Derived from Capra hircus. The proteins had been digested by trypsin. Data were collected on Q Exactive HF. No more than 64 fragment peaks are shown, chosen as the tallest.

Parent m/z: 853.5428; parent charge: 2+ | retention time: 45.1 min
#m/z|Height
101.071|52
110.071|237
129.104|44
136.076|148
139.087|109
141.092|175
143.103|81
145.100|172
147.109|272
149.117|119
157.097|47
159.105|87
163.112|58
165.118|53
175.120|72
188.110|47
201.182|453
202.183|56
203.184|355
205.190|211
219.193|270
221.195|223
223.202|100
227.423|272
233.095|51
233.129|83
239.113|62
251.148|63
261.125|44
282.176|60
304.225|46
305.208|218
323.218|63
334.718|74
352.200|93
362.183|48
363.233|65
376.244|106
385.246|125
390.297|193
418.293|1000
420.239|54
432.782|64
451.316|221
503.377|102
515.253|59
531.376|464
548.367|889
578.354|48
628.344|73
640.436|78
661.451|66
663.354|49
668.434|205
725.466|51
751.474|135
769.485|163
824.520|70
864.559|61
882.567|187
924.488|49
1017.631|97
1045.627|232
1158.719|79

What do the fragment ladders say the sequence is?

Given a precursor m/z of 853.5428 and a charge of 2+, the neutral mass equals 1705.071 Da.

y series, C-terminal end first, starting from the mass of water plus a proton (19.018):
y1 451.316: +432.298 = K(+304.21)
y2 548.367: +97.051 = P
y3 661.451: +113.084 = L/I
y4 824.520: +163.069 = Y
From the last y ion to the whole peptide (MH+): 881.56 = residues left unassigned

Here is the b series, read from the N-terminus and starting from a proton (1.007):
b1 418.293: +417.286 = L/I with the terminal +304.21
b2 531.376: +113.083 = L/I
b3 668.434: +137.058 = H
b4 769.485: +101.051 = T
b5 882.567: +113.082 = L/I
b6 1045.627: +163.060 = Y
b7 1158.719: +113.092 = L/I
Delta (MH+ - H2O - last b): 529.35 = a gap that may be K(+304.21) + P (this step gives no order)

The peptide that matches is [iTRAQ8plex]-LIHTLYLPK[iTRAQ8plex], with a calculated mass of 1705.075 Da. These steps cannot tell L from I.

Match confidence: very high
Annotation: 110.071 imm. H, 136.076 imm. Y, 239.113 int(HT), 251.148 int(IH), 376.244 b4-H2O++, 385.246 b4++, 390.297 a1, 418.293 b1, 432.782 b5-H2O++, 451.316 y1, 503.377 a2, 531.376 b2, 548.367 y2, 640.436 a3, 661.451 y3, 668.434 b3, 751.474 b4-H2O, 769.485 b4, 824.520 y4, 864.559 b5-H2O, 882.567 b5, 1017.631 a6, 1045.627 b6, 1158.719 b7